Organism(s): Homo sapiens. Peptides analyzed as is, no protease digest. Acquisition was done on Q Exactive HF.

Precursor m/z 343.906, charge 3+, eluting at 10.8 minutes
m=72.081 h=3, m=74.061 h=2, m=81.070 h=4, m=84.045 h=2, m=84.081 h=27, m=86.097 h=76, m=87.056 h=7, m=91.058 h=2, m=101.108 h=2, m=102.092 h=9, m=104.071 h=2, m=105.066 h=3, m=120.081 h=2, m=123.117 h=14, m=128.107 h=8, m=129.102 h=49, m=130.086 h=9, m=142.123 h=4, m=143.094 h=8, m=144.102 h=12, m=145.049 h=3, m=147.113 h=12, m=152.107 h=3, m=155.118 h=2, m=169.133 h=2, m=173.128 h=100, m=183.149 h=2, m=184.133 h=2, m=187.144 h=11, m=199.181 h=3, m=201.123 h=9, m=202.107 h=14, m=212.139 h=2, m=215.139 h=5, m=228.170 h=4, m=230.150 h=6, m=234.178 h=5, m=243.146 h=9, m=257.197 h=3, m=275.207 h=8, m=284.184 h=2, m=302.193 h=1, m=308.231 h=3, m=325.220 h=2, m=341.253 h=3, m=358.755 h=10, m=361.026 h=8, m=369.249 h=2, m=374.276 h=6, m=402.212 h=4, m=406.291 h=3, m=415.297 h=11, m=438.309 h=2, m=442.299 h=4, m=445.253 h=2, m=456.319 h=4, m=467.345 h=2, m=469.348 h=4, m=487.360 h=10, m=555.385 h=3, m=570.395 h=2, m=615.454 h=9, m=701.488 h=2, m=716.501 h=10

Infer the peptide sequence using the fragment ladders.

Neutral precursor mass: 1028.696 Da, from m/z 343.906 at charge 3+.

y series, C-terminal residue first, counted from water plus a proton (19.018):
y1 147.113: +128.095 = K
y2 275.207: +128.094 = K
y3 374.276: +99.069 = V
y4 487.360: +113.084 = L/I
y5 615.454: +128.094 = K
y6 716.501: +101.047 = T
MH+ minus the last y ion: 313.20 = a stretch that the mass alone does not identify

Reading, N- to C-terminus: [313.20]TKLVKK (unresolved stretches are given as masses). I and L are not distinguished.

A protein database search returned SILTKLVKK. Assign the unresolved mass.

313.20: SIL, 313.200 by calculation
Total: 1028.696 Da calculated, 1028.696 Da from the precursor.

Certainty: 99%
Ions assigned:
72.081  V immonium
74.061  y1++
84.081  K-NH3 immonium
86.097  L/I immonium
101.108  K immonium
129.102  y1-H2O
130.086  y1-NH3
147.113  y1
173.128  a2
187.144  internal-LT-CO
201.123  b2
212.139  internal-TK-H2O
215.139  internal-LT
228.170  internal-VK
230.150  internal-TK
257.197  y2-H2O
275.207  y2
308.231  y5++
341.253  internal-KLV
358.755  y6++
369.249  b7-H2O++
374.276  y3
406.291  y7-H2O++
415.297  y7++
442.299  b8++
456.319  internal-ILTK
469.348  y4-H2O
487.360  y4
615.454  y5
716.501  y6